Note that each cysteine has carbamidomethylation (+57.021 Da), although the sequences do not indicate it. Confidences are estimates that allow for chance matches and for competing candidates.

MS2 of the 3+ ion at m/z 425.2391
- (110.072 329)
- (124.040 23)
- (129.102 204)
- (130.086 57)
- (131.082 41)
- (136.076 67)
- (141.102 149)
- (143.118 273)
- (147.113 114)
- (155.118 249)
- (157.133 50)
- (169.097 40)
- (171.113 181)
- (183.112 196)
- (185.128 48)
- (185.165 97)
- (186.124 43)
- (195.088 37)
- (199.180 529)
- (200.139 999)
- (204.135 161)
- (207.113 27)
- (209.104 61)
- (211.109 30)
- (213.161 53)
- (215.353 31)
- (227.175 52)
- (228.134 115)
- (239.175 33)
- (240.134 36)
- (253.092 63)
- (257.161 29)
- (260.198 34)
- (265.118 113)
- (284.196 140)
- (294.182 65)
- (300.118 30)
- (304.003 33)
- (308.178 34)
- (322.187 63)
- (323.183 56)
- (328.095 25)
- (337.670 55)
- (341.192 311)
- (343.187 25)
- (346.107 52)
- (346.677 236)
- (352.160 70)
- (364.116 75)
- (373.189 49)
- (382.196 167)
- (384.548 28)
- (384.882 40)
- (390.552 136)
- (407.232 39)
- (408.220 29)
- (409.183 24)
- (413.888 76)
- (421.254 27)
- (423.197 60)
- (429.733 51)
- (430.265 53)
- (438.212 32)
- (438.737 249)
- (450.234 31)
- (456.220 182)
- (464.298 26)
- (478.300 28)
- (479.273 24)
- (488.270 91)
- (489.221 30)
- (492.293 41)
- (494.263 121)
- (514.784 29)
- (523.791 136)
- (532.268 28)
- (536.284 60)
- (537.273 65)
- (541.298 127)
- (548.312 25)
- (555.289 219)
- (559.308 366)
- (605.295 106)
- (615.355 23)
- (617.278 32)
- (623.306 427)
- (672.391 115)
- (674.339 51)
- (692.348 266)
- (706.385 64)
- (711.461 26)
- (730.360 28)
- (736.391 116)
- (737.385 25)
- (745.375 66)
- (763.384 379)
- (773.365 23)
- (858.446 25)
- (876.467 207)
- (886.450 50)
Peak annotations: Imm-H = 110.072 | y1-H2O = 129.102 | y1-NH3 = 130.086 | AV-CO internal = 143.118 | y1 = 147.113 | IA-CO internal = 157.133 | AV internal = 171.113 | IA internal = 185.128 | VI-CO internal = 185.165 | y2-H2O = 186.124 | HG internal = 195.088 | a2 = 200.139 | y2 = 204.135 | AH internal = 209.104 | b2-NH3 = 211.109 | VI internal = 213.161 | b2 = 228.134 | DH internal = 253.092 | IAV internal = 284.196 | IAH internal = 322.187 | y3-H2O = 323.183 | y6-H2O++ = 337.670 | y3 = 341.192 | y6++ = 346.677 | HVD internal = 352.160 | y7-H2O++ = 373.189 | y7++ = 382.196 | VDHG internal = 409.183 | VIAH internal = 421.254 | AHVD internal = 423.197 | y8-H2O++ = 429.733 | y4-H2O = 438.212 | y8++ = 438.737 | y4 = 456.220 | y9++ = 488.270 | HVDH internal = 489.221 | y10-H2O++ = 514.784 | y10++ = 523.791 | y5-H2O = 537.273 | y5 = 555.289 | y6-H2O = 674.339 | y6 = 692.348 | y7-H2O = 745.375 | y7 = 763.384 | y8 = 876.467
Sequence: NIAVIAHVDHGK (high, 99%)
Molecular formula: C56H92N18O16 | Backbone bonds with an ion: 10 of 11 | Precursor neutral mass: 1272.695 Da

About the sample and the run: Species of origin: Helicobacter cinaedi CCUG 18818 = ATCC BAA-847. The protein sample was treated with trypsin for digestion. Instrument: Q Exactive HF.